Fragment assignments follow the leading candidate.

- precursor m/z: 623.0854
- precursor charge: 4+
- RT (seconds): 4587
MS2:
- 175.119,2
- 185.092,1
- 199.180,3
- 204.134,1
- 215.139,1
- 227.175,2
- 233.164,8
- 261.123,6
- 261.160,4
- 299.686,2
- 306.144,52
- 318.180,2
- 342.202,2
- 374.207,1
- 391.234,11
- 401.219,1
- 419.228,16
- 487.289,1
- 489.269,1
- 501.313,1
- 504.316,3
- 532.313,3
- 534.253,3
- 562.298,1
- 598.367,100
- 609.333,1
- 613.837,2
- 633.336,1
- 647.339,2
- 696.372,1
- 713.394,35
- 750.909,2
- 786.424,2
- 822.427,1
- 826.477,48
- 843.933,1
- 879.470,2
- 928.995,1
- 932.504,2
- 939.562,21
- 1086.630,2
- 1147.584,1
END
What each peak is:
y2	204.134
y14(2+)	750.909
y15(2+)	786.424
y16(2+)	843.933
y17(2+)	879.470
y18(2+)	928.995
b6	633.336
y13-18(2+)	713.394
Sequence: APVEHVVADAGAFLRDAPLQDIGK
Est. probability: 0.90
Monoisotopic mass: 2488.3074 Da
Mass error: +2.0 ppm
Bonds covered: 6 of 23
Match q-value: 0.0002
Observed mass: 2488.312 Da

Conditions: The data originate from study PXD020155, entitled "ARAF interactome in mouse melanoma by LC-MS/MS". In terms of species, the sample is from Mus musculus. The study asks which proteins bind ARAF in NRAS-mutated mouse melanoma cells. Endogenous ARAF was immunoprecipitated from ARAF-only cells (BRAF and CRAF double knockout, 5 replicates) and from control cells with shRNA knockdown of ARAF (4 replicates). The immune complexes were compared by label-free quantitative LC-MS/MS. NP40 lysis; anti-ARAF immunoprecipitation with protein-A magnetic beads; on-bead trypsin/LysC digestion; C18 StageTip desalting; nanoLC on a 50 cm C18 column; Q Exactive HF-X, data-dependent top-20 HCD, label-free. Sample conditions: strain: NRAS-mutated mouse melanoma cells; material: cultured melanoma cells; medium: HAM F-12 with 10% fetal bovine serum; extract: anti-ARAF immunoprecipitation, on-bead tryptic digest. The proteins underwent trypsin digestion. How were the spectra acquired? On Q Exactive HF-X, using HCD.